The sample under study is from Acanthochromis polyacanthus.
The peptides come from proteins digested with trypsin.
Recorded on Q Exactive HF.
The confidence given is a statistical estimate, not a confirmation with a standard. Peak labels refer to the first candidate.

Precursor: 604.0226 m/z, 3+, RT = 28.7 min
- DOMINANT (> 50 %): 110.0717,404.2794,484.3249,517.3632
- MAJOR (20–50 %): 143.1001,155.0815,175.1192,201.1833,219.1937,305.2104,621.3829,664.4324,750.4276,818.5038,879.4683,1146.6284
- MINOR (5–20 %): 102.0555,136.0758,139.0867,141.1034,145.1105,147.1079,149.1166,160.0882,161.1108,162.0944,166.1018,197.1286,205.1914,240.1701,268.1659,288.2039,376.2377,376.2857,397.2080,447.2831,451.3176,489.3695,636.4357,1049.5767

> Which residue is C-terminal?
Arginine [R].

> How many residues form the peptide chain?
13 residues in total.

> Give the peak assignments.
404.2794 = b1; 517.3632 = b2; 484.3249 = y4; 110.0717 = immonium H; 664.4324 = b3; 175.1192 = y1; 621.3829 = y5; 155.0815 = internal PG; 879.4683 = y7; 1146.6284 = y10; 305.2104 = intact tag; 818.5038 = b5; 750.4276 = y6; 1049.5767 = y9; 636.4357 = a3; 102.0555 = immonium E; 288.2039 = y2; 197.1286 = internal PV; 489.3695 = a2; 397.2080 = internal PGIE; 268.1659 = internal PGI; 376.2857 = a1

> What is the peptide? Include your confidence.
[+304.2054]-VLFPGIEEHPVLR
Estimated probability: 0.99